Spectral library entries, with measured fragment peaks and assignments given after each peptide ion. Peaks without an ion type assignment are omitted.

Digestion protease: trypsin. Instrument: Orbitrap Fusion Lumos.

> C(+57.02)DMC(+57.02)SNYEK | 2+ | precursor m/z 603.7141
102.055[4.3%] "E immonium"
104.053[12.2%] "M immonium"
129.102[15.7%] "y1-18"
130.086[16.0%] "y1-17"
133.043[60.3%] "a1"
136.075[14.2%] "Y immonium"
147.113[25.1%] "y1"
202.082[6.5%] "int SN"
248.069[21.7%] "a2"
258.054[5.9%] "b2-18"
258.144[21.2%] "y2-18"
276.064[100.0%] "b2"
276.155[19.8%] "y2"
292.078[8.2%] "int MC(+57.02)"
293.115[6.2%] "int YE"
362.112[11.1%] "int C(+57.02)SN"
365.144[7.9%] "int SNY"
379.108[5.7%] "a3"
389.092[5.5%] "b3-18"
407.104[34.8%] "b3"
439.218[25.9%] "y3"
525.174[11.0%] "int C(+57.02)SNY"
536.233[4.8%] "y4-17"
553.261[18.6%] "y4"
567.135[4.7%] "b4"
594.709[6.4%] "precursor-18^2"
623.271[3.7%] "y5-17"
640.292[54.3%] "y5"
750.193[10.1%] "b6-18"
782.315[4.9%] "y6-18"
783.300[10.5%] "y6-17"
800.322[81.3%] "y6"
931.363[67.5%] "y7"
1046.389[34.5%] "y8"
Conf.: 0.99

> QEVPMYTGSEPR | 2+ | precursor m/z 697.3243
101.071[2.0%] "a1"
175.118[1.4%] "y1"
201.105[5.2%] "int PM-28"
229.100[4.9%] "int PM"
230.113[8.0%] "a2"
240.097[14.1%] "b2-18"
241.080[4.5%] "b2-17"
255.145[2.8%] "y2-17"
258.108[24.1%] "b2"
272.171[17.5%] "y2"
339.166[10.7%] "b3-18"
340.147[4.3%] "b3-17"
357.176[12.7%] "b3"
392.164[2.3%] "int PMY"
437.203[2.1%] "b4-17"
493.212[1.1%] "int PMYT"
545.268[5.8%] "y5"
646.315[11.4%] "y6"
791.368[1.2%] "y7-18"
809.378[16.7%] "y7"
940.417[10.1%] "y8"
1019.466[2.8%] "y9-18"
1020.452[1.7%] "y9-17"
1037.469[100.0%] "y9"
1136.537[10.4%] "y10"
Conf.: 0.99

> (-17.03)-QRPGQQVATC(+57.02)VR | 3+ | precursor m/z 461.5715
101.071[10.3%] "Q immonium"
112.086[3.8%] "R-17 immonium"
175.119[22.6%] "y1"
257.160[5.9%] "y2-17"
268.138[27.1%] "b2"
274.187[7.6%] "y2"
283.140[4.4%] "int PGQ"
417.190[6.0%] "y3-17"
434.215[19.7%] "y3"
439.240[10.6%] "int RPGQ"
535.264[50.6%] "y4"
549.284[13.1%] "y10-18^2"
588.290[39.1%] "y5-18"
606.301[100.0%] "y5"
660.316[22.8%] "b6-18"
678.334[23.4%] "b6"
687.359[13.6%] "y6-18"
705.370[22.2%] "y6"
816.402[18.2%] "y7-17"
1001.478[3.5%] "y9-17"
1098.538[25.8%] "y10-17"
Conf.: 0.98

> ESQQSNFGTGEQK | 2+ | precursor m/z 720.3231
101.071[49.3%] "Q immonium"
102.055[7.8%] "a1"
129.102[15.8%] "y1-18"
130.086[9.0%] "y1-17"
147.113[19.6%] "y1"
187.071[7.4%] "int GE"
189.087[7.0%] "a2"
198.087[12.9%] "int SQ-18"
199.071[18.2%] "b2-18"
216.097[21.3%] "int SQ"
257.124[8.6%] "int QQ"
257.160[16.4%] "y2-18"
258.144[51.1%] "y2-17"
275.171[25.7%] "y2"
327.129[64.2%] "b3-18"
344.156[19.6%] "int SQQ"
345.139[11.6%] "b3"
386.202[11.5%] "y3-18"
444.205[7.4%] "y4-17"
455.188[20.4%] "b4-18"
461.235[46.4%] "y4"
473.196[11.0%] "b4"
542.219[10.0%] "b5-18"
562.283[28.7%] "y5"
601.297[8.3%] "y6-18"
619.303[95.6%] "y6"
766.371[61.4%] "y7"
803.326[5.7%] "b7-18"
863.388[9.8%] "y8-17"
880.413[42.2%] "y8"
950.422[17.4%] "y9-17"
967.445[100.0%] "y9"
1077.487[11.8%] "y10-18"
1078.479[39.4%] "y10-17"
1095.499[24.4%] "y10"
1205.553[25.1%] "y11-18"
Conf.: 0.99

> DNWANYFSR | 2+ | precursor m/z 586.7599
120.081[21.1%] "F immonium"
136.076[15.7%] "Y immonium"
158.092[10.6%] "y1-17"
159.091[70.5%] "W immonium"
175.118[34.3%] "y1"
202.083[8.4%] "a2"
212.066[7.0%] "b2-18"
230.077[23.0%] "b2"
409.217[16.7%] "y3"
416.157[9.7%] "b3"
572.282[26.2%] "y4"
578.245[9.0%] "precursor-17^2"
686.324[70.0%] "y5"
757.360[100.0%] "y6"
943.438[38.7%] "y7"
Conf.: 0.99